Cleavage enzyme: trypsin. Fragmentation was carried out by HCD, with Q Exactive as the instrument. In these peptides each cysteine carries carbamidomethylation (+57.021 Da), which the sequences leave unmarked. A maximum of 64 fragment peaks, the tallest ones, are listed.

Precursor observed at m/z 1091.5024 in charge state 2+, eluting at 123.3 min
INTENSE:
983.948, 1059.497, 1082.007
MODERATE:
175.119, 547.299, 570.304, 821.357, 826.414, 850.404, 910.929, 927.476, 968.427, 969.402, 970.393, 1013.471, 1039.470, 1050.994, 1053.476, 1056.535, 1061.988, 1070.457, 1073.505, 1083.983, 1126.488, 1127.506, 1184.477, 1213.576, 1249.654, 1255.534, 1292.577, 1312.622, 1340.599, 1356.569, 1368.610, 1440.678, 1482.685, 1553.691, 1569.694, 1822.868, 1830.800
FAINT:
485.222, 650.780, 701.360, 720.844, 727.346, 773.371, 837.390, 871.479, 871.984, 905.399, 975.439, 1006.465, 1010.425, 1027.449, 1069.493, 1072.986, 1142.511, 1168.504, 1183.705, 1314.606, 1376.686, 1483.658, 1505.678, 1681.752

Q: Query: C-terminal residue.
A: R, that is, arginine.

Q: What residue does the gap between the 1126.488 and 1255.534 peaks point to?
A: Taking the difference yields 129.046, in agreement with glutamate (E), residue mass 129.043.

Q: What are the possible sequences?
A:
  SKPSTQANLESAFGGESMANR, 90%

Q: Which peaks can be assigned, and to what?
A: 175.12 = y1+, 821.36 = y8+, 968.43 = y9+, 1039.47 = y10+, 1126.49 = y11+, 1255.53 = y12+, 1368.61 = y13+, 1482.69 = y14+, 1553.69 = y15+, 1681.75 = y16+, 983.95 = y19++, 927.48 = b9+, 1056.54 = b10+, 975.44 = y19-NH3++, 837.39 = b17-H2O++

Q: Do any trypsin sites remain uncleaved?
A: There are none.